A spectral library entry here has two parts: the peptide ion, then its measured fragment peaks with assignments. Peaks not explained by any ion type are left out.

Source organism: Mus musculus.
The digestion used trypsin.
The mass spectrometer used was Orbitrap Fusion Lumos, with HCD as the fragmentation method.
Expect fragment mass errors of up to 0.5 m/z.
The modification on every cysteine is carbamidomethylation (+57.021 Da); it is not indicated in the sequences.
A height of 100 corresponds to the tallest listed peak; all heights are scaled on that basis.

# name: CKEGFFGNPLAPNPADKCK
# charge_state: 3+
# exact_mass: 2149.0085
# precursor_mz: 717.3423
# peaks
120.1|22.4 imm. F / 129.2|42.3 y1-18 / 147.1|26.2 y1 / 272.1|16.7 b2-17 /
435.1|23.0 y3 / 465.3|57.1 y8^2 / 470.6|29.6 b8^2 / 519.4|28.3 b9^2 /
606.0|32.2 y11^2 / 611.3|18.7 b11^2 / 622.2|14.8 b5 / 769.2|15.2 b6 /
832.5|18.5 y7 / 866.9|16.2 y16^2 / 929.4|100.0 y8 / 930.4|48.3 y8+i /
940.3|51.9 b8 / 941.4|20.7 b8+i / 1000.4|14.8 y9
ID confidence: 0.99

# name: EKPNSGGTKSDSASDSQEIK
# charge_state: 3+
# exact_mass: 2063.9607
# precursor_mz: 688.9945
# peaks
129.1|41.3 y1-18 / 147.1|5.6 y1 / 240.1|35.9 b2-18 / 258.1|4.0 b2 /
260.2|7.9 y2 / 371.3|3.3 y3-18 / 603.4|20.0 y18^3 / 646.3|8.7 y19^3 /
683.1|19.0 prec-18^3 / 719.2|4.1 y6 / 755.4|4.8 y15^2 / 775.0|7.9 b16^2 /
799.1|18.4 y16^2 / 806.4|9.7 y7 / 807.4|3.4 y7+i / 856.1|10.2 y17^2 /
877.3|5.9 y8 / 878.3|3.2 y8+i / 895.5|9.6 y18-18^2 / 904.7|100.0 y18^2 /
964.4|4.6 y9
ID confidence: 0.99

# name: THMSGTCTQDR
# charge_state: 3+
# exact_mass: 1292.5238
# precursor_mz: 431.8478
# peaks
158.1|9.0 y1-17 / 175.2|39.1 y1 / 239.2|49.3 b2 / 290.2|21.8 y2 /
340.2|8.8 y5^2 / 370.2|30.7 b3 / 400.2|9.6 y3-18 / 401.2|21.7 y3-17 /
418.2|57.3 y3 / 457.1|10.0 b4 / 514.2|25.4 b5 / 515.2|8.7 b5+i /
519.2|100.0 y4 / 520.2|26.3 y4+i / 615.2|18.0 b6 / 679.3|35.8 y5 /
680.2|11.6 y5+i
ID confidence: 0.99

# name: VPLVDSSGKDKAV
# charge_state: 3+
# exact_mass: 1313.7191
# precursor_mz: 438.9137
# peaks
159.1|14.2 y3^2 / 169.2|8.0 a2 / 189.2|7.0 y2 / 197.1|10.8 b2 /
306.2|7.7 b6^2 / 310.2|9.6 b3 / 317.3|7.2 y3 / 353.1|7.8 y7^2 /
391.2|7.9 b4-18 / 396.4|16.9 y8^2 / 406.1|100.0 y12^3 / 453.7|8.1 y9^2 /
503.4|33.0 y10^2 / 559.7|23.1 y11^2 / 560.4|17.8 y5 / 608.5|21.6 y12^2 /
617.3|8.2 y6 / 704.4|7.4 y7 / 791.4|8.9 y8 / 906.4|22.3 y9 /
907.4|9.0 y9+i
ID confidence: 0.99

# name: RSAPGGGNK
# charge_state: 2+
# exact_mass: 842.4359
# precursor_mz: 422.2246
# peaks
129.2|100.0 a1 / 147.2|31.5 y1 / 226.2|30.7 b2-18 / 244.2|25.7 b2 /
261.2|7.3 y2 / 287.2|8.3 a3 / 315.2|24.4 b3 / 318.1|5.8 y3 /
358.2|10.4 y4-17 / 413.2|25.0 prec-18^2 / 469.3|15.1 b5 / 498.3|8.1 a6 /
526.3|19.5 b6 / 527.3|5.3 b6+i / 529.2|12.2 y6 / 583.2|51.1 b7 /
584.2|14.2 b7+i / 600.3|15.5 y7 / 669.3|17.9 y8-18 or a8 / 680.2|6.9 b8-17 /
687.3|7.1 y8 / 697.3|35.8 b8
ID confidence: 0.99